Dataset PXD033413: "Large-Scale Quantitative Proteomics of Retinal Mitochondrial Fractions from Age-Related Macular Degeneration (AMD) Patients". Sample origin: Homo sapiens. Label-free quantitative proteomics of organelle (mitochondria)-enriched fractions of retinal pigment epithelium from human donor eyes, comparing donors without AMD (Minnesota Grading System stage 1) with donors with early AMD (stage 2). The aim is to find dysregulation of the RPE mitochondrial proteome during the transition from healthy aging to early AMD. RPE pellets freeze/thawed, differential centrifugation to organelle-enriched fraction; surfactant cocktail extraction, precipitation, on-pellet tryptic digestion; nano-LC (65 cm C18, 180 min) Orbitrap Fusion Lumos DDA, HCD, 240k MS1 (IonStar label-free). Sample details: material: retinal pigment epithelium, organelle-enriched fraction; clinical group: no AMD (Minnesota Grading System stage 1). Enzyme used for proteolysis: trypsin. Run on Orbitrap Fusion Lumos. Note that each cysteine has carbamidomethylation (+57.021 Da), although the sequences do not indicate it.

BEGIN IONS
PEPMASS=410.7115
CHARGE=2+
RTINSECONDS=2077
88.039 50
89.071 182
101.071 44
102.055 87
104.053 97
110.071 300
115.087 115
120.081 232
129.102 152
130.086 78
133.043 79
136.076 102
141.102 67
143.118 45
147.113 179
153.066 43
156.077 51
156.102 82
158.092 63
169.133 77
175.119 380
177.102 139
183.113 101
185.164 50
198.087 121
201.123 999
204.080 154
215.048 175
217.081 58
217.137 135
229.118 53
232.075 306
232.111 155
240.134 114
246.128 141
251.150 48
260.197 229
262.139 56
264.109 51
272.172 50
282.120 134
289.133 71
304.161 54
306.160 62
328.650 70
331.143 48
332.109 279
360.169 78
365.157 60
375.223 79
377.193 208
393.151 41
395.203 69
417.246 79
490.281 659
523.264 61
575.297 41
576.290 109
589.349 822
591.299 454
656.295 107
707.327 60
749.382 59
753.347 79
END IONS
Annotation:
- 589.349: y5
- 490.281: y4
- 175.119: y1
- 232.075: b2
- 377.193: y3
- 204.080: a2
- 104.053: Imm-M
- 133.043: Imm-C(cam)
- 360.169: y3-NH3
- 289.133: y2-NH3
- 158.092: y1-NH3
- 306.160: y2
- 749.382: y6
- 331.143: b3
Ranking:
- ACVIAMR (prob. 0.99)
Chemical formula: C33H61N11O9S2
Explained intensity: 33%
Backbone bonds with an ion: 6 of 6
Source protein: Peroxisomal acyl-coenzyme A oxidase 2 (ACOX2, Q99424)
Residues: 312-318
Species: Homo sapiens
Precursor neutral mass: 819.408 Da
Stretches of unproven order: none